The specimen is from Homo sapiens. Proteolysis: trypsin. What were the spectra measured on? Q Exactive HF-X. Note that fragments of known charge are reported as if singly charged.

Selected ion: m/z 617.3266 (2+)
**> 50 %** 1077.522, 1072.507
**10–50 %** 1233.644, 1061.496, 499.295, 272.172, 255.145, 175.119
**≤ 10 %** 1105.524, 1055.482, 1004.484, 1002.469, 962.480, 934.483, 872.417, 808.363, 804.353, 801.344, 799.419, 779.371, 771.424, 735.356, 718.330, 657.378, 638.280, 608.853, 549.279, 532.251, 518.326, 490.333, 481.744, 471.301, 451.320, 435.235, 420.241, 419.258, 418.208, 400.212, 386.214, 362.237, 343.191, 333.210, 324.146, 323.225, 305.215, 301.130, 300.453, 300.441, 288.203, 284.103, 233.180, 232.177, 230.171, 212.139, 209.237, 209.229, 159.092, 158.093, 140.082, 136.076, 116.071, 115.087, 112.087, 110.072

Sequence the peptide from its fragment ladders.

Charge 2+ and m/z 617.3266 put the neutral mass of the precursor at 1232.639 Da.

For the y series, read from the C-terminus and start from water plus a proton (19.018):
y1 175.119: +156.101 = R
y2 272.172: +97.053 = P
y3 435.235: +163.063 = Y
y4 549.279: +114.044 = N
y5 735.356: +186.077 = W
y6 872.417: +137.061 = H
Last y -> MH+ (whole peptide): 361.23 = G with the terminal +304.21

b series, N-terminal residue first, counted from a proton (1.007):
b1 362.237: +361.230 = G with the terminal +304.21
b2 499.295: +137.058 = H
b4 799.419: +300.124 = maybe H + Y, or N + W; order not shown
b5 962.480: +163.061 = Y
MH+ - H2O - last b ion: 253.16 = maybe P + R; order not shown

Sequence matched: [TMTpro]-GHWNYPR (theoretical mass 1232.638 Da).

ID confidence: 99%
Marked peaks:
| m/z | ion |
|---|---|
| 110.07 | imm H |
| 112.09 | imm R-NH3 |
| 136.08 | imm Y |
| 158.09 | y1-NH3+ |
| 159.09 | imm W |
| 175.12 | y1+ |
| 255.15 | y2-NH3+ |
| 272.17 | y2+ |
| 305.22 | cleaved tag |
| 362.24 | b1+ |
| 400.21 | b4++ |
| 418.21 | y3-NH3+ |
| 435.24 | y3+ |
| 471.30 | a2+ |
| 481.74 | b5++ |
| 499.30 | b2+ |
| 532.25 | y4-NH3+ |
| 549.28 | y4+ |
| 657.38 | a3+ |
| 718.33 | y5-NH3+ |
| 735.36 | y5+ |
| 771.42 | a4+ |
| 799.42 | b4+ |
| 872.42 | y6+ |
| 934.48 | a5+ |
| 962.48 | b5+ |
| 1233.64 | precursor+ |